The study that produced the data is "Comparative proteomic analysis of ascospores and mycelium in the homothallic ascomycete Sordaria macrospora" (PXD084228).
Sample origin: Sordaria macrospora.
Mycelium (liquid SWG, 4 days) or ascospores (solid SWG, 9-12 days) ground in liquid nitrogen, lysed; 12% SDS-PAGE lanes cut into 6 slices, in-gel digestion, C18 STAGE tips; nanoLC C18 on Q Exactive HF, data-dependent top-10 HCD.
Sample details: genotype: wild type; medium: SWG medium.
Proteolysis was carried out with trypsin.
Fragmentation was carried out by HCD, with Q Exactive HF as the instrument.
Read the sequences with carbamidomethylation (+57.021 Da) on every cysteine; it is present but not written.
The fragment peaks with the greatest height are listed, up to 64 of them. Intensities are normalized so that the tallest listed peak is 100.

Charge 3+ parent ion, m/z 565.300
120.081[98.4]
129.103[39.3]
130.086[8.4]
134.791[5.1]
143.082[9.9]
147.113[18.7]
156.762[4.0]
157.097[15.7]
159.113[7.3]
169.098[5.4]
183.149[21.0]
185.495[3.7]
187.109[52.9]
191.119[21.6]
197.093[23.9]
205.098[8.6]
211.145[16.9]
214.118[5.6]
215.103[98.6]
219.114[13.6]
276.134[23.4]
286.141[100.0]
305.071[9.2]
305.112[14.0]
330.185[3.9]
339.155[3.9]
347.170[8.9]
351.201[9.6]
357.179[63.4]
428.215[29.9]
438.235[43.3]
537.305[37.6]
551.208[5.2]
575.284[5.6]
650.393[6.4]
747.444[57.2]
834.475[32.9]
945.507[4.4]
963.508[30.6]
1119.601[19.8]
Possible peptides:
1) [Formyl]-SVAAAFGVESPIVSGFK (prob. 90%)
Modified residues: formylation on the N-terminus | Chemical formula: C78H120N18O24 | Calculated monoisotopic mass: 1692.8723 Da | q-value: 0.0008 | Protein: 60S ribosomal protein L13 (SMACR_12601, A0A8S8ZXY5) | Observed mass: 1692.878 Da
Fragment assignments:
120.081: F immonium
129.103: y1-H2O
130.086: y1-NH3
143.082: int AA
147.113: y1
157.097: int GV
183.149: int PI-CO
187.109: a2
191.119: int AF-CO
197.093: b2-H2O
205.098: int FG
211.145: int PI
214.118: int AAA
215.103: b2
219.114: int AF
276.134: int AFG
286.141: b3
347.170: int AAFG
351.201: y3
357.179: b4
428.215: b5
438.235: y4
537.305: y5
575.284: b6
650.393: y6
747.444: y7
834.475: y8
945.507: y9-H2O
963.508: y9
1119.601: y11